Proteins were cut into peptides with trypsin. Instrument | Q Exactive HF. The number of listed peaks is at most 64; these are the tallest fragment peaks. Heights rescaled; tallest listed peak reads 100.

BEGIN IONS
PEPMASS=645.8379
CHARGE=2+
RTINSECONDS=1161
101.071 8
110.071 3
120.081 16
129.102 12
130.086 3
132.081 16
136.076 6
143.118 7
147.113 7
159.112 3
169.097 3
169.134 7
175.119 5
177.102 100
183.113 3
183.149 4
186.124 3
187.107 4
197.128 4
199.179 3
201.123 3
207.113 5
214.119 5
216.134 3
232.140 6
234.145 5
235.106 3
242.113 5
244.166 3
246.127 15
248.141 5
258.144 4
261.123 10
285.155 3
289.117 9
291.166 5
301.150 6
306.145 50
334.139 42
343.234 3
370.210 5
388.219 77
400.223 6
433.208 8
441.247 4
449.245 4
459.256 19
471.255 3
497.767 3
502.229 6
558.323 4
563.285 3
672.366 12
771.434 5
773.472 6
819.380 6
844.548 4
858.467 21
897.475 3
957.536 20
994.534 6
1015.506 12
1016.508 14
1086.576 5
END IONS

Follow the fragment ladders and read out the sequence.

The precursor, m/z 645.8379 with charge state 2+, has neutral mass 1289.661 Da.

y fragments, read from the C-terminus, starting with one water and one proton (19.018):
y1 147.113: +128.095 = K
y2 234.145: +87.032 = S
y3 291.166: +57.021 = G
y4 388.219: +97.053 = P
y5 459.256: +71.037 = A
y6 558.323: +99.067 = V
y7 672.366: +114.043 = N
y8 771.434: +99.068 = V
y9 858.467: +87.033 = S
y10 957.536: +99.069 = V
y11 1086.576: +129.040 = E
From the last y ion up to MH+: 204.09 = F with the terminal +57.02

Here is the b series, read from the N-terminus and starting from a proton (1.007):
b2 334.139: +333.132 = possibly F + W, or M(+15.99) + W (order not shown)
b3 433.208: +99.069 = V

The sequence assigned to this spectrum is [+57.0215]-FEVSVNVAPGSK, and its computed mass is 1289.662 Da.

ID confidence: 0.85
Annotation: 147.11 y1 | 234.15 y2 | 291.17 y3 | 388.22 y4 | 459.26 y5 | 558.32 y6 | 672.37 y7 | 771.43 y8 | 858.47 y9 | 957.54 y10 | 1086.58 y11 | 334.14 b2 | 433.21 b3 | 129.10 y1-H2O | 130.09 y1-NH3 | 216.13 y2-H2O | 370.21 y4-H2O | 441.25 y5-H2O | 502.23 b4-H2O | 177.10 a1 | 306.15 a2 | 159.11 internal-VS-CO | 169.10 internal-AP | 186.12 internal-VN-CO | 187.11 internal-VS | 214.12 internal-VN | 242.11 internal-PGS | 285.16 internal-NVA | 301.15 internal-SVN | 120.08 immonium F